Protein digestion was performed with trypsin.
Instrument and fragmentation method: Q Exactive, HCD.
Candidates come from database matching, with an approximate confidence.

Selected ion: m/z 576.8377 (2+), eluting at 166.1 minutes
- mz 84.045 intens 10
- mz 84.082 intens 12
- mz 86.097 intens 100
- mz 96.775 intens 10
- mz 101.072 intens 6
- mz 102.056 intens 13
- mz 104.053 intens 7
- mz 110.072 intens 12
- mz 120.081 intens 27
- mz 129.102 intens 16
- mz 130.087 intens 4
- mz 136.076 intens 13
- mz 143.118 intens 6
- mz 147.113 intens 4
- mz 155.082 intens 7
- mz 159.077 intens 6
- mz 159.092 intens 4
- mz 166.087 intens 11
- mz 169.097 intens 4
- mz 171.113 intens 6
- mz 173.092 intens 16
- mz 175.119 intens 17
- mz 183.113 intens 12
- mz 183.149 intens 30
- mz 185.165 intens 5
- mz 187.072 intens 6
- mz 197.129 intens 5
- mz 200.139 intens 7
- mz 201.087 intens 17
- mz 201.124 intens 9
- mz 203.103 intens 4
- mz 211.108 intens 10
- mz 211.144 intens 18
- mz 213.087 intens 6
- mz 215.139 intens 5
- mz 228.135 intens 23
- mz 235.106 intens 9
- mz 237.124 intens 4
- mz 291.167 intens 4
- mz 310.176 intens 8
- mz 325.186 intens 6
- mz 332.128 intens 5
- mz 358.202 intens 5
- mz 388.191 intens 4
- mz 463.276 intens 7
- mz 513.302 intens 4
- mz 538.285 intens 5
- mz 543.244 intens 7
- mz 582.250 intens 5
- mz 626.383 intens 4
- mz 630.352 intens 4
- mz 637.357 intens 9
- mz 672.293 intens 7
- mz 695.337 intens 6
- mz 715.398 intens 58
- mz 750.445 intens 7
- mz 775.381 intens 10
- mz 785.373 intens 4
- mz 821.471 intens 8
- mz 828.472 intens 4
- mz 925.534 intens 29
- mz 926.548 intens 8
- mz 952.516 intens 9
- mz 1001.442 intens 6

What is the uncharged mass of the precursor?
(m/z − 1.00728) × 2 = 1151.661 Da.

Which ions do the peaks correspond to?
- y1 +K, 147.113
- y3 +SG, 291.167
- y7, 715.398
- y7++, 358.202
- y9 +PL, 925.534
- y9++, 463.276
- b2 +LN, 228.135
- b3 +P, 325.186
- y1-H2O, 129.102
- y1-NH3, 130.087
- b2-NH3, 211.108
- a2, 200.139
- K-NH3 immonium, 84.082
- L/I immonium, 86.097

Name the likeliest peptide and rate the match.
LNPLPDVLSGK (0.99)

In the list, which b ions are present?
b2 and b3.